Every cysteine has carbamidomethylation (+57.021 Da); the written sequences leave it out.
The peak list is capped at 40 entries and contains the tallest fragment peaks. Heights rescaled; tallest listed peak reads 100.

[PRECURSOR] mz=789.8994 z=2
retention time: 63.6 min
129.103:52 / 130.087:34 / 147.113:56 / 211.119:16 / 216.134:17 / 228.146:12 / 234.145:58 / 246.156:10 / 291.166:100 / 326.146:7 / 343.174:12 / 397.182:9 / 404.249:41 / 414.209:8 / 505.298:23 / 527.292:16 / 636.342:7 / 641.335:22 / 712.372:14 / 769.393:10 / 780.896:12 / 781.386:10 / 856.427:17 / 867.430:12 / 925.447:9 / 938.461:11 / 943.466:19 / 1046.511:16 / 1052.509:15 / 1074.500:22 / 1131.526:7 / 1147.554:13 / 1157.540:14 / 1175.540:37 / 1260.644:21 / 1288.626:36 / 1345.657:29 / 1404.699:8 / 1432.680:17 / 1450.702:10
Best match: ARDALNAGSSMTLGSK, probability 99%
Calculated mass: 1577.7832 Da
Intensity explained: 97%
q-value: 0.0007
Taxon: Leishmania tarentolae
Neutral mass: 1577.784 Da
Cleavage: one end was not made by the enzyme
Fragment annotation:
  129.103 y_1-H2O
  130.087 y_1-NH3
  147.113 y_1
  211.119 b_2-NH3
  216.134 y_2-H2O
  228.146 b_2
  234.145 y_2
  291.166 y_3
  326.146 b_3-NH3
  343.174 b_3
  397.182 b_4-NH3
  404.249 y_4
  414.209 b_4
  505.298 y_5
  527.292 b_5
  636.342 y_6
  641.335 b_6
  712.372 b_7
  769.393 b_8
  780.896 p-H2O++
  781.386 p-NH3++
  856.427 b_9
  867.430 y_9
  925.447 b_10-H2O
  938.461 y_10
  943.466 b_10
  1046.511 a_11
  1052.509 y_11
  1074.500 b_11
  1147.554 a_12
  1157.540 b_12-H2O
  1175.540 b_12
  1260.644 a_13
  1288.626 b_13
  1345.657 b_14
  1404.699 a_15
  1432.680 b_15

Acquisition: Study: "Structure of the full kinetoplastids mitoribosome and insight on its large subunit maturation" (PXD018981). The study covers Leishmania tarentolae and Trypanosoma cruzi cruzi. Cleaved with trypsin. Measurements were performed with Q Exactive as the instrument.